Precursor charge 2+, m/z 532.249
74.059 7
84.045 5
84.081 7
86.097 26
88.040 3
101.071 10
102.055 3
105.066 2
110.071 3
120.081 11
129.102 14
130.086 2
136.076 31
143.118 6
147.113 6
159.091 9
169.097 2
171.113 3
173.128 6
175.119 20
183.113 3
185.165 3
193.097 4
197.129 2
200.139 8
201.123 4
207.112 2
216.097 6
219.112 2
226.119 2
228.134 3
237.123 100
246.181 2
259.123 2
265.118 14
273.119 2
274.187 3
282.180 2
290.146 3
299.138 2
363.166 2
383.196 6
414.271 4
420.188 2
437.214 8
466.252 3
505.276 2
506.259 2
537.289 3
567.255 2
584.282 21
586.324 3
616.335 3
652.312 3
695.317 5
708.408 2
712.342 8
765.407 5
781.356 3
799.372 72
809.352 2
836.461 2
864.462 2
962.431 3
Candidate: TYSQFFDR (99%)
Mods: none | Chemical formula: C49H66N12O15 | Calculated monoisotopic mass: 1062.4771 Da | Intensity explained: 66% | Taxon: Sordaria macrospora | Measured neutral mass: 1062.483 Da | Residues whose order the peaks leave open: none
Peak assignments:
a_1 74.059
imm(Q-NH3) 84.045
imm(D) 88.040
imm(Q) 101.071
imm(F) 120.081
imm(Y) 136.076
y_1 175.119
int SQ 216.097
a_2 237.123
b_2 265.118
y_2-NH3 273.119
y_2 290.146
int SQF 363.166
y_3-NH3 420.188
y_3 437.214
y_4-NH3 567.255
y_4 584.282
y_5-NH3 695.317
y_5 712.342
y_6-H2O 781.356
y_6 799.372
y_7 962.431

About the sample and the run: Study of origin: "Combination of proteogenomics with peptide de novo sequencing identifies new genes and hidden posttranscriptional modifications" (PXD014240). The material is from Sordaria macrospora. Sample conditions: strain: R19027 (wild type); genotype: wild type; genome: PRJNA391581; material: mycelium; time: 7 days; medium: BMM liquid medium; method: trypsin digestion, pH 8. The digesting enzyme was trypsin.